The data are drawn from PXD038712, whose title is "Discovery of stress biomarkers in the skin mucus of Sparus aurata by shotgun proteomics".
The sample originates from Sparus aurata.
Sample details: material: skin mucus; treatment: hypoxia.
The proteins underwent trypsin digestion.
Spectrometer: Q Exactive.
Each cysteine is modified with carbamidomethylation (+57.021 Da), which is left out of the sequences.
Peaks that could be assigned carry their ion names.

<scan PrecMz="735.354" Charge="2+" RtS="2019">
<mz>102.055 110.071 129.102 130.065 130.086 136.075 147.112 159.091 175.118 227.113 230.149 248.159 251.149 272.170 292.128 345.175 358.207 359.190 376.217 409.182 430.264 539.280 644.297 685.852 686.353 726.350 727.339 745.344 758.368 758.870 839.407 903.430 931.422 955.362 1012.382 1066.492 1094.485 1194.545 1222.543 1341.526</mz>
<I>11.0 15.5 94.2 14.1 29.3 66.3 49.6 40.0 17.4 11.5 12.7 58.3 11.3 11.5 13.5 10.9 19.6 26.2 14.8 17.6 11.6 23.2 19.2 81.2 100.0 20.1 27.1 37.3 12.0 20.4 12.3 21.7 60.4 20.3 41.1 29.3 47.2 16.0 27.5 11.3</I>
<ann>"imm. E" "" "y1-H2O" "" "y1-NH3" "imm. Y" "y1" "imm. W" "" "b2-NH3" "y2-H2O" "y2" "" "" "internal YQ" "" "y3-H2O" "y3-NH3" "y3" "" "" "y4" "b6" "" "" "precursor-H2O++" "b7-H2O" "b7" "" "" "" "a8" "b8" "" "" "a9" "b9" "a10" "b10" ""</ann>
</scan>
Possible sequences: {"SRAEAETWYQTK": 0.99}
Modifications: none
Matched intensity: 66%
Cleavages seen: 6 of 11
Protein: Keratin, type II cytoskeletal 8-like (LOC115583920, A0A671XHD7)
Position in protein: 343-354
Precursor neutral mass: 1468.693 Da
Residues whose order the peaks leave open: S1-E6